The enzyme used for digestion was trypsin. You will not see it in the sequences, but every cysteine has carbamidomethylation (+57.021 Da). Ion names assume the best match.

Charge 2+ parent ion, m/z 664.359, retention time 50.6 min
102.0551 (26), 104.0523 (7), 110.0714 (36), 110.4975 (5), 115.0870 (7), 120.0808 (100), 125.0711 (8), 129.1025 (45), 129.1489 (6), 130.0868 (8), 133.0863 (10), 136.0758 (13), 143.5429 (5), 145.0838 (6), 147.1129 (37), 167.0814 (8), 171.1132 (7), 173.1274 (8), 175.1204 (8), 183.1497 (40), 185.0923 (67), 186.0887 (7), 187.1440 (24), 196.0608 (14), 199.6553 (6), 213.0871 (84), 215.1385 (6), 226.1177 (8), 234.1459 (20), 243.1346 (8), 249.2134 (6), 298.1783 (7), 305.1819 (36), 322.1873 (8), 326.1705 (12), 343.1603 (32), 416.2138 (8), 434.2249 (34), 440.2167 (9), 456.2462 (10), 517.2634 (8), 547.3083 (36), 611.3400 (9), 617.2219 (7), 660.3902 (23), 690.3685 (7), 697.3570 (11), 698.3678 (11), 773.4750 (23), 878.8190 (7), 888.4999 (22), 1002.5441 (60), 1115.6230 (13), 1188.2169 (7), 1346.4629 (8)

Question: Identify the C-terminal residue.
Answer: Lysine (K)

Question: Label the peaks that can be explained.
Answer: 147.11 y1 +K; 234.15 y2 +S; 305.18 y3 +A; 434.22 y4 +E; 547.31 y5 +I; 660.39 y6 +L; 773.48 y7 +L; 888.50 y8 +D; 1002.54 y9 +N; 1115.62 y10 +I; 213.09 b2 +DP; 326.17 b3 +I; 440.22 b4 +N; 129.10 y1-H2O; 130.09 y1-NH3; 416.21 y4-H2O; 322.19 y6-NH3++; 185.09 a2; 298.18 a3; 215.14 int. IE-CO; 243.13 int. IE; 343.16 int. IND; 456.25 int. INDL; 102.06 imm(E)

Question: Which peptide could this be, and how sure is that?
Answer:
- DPINDLLIEASK	near certain

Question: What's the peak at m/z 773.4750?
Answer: The peak at m/z 773.4750 comes from y7, that is, the last 7 residues (LLIEASK), charge 1+.

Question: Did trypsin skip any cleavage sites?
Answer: It has none.

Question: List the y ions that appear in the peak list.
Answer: y1, y2, y3, y4, y5, y6, y7, y8, y9 and y10.